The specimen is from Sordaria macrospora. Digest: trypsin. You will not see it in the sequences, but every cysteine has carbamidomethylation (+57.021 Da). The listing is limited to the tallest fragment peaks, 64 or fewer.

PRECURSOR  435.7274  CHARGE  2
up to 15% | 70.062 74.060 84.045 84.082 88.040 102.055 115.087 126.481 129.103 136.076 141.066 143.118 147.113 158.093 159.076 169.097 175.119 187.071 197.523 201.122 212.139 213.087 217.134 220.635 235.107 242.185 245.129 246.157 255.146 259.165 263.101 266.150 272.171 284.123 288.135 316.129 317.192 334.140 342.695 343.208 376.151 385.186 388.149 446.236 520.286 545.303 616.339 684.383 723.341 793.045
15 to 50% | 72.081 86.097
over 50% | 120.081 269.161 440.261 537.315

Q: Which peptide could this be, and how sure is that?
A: DFAPPAPR
Confidence: 0.99
Runners-up: none

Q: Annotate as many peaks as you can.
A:
- 120.081: immonium F
- 440.261: y4+
- 269.161: y5++
- 537.315: y5+
- 220.635: y4++
- 175.119: y1+
- 272.171: y2+
- 255.146: y2-NH3+
- 520.286: y5-NH3+
- 343.208: y3+
- 334.140: b3+
- 169.097: internal AP
- 235.107: a2+
- 316.129: b3-H2O+
- 88.040: a1+
- 266.150: internal APP
- 158.093: y1-NH3+
- 263.101: b2+
Probable co-eluting peptide: AKPDYLAVEAAR (3+, m/z 435.24): y2+ 246.157, y3+ 317.192, y4+ 446.236, y5+ 545.303, y6+ 616.339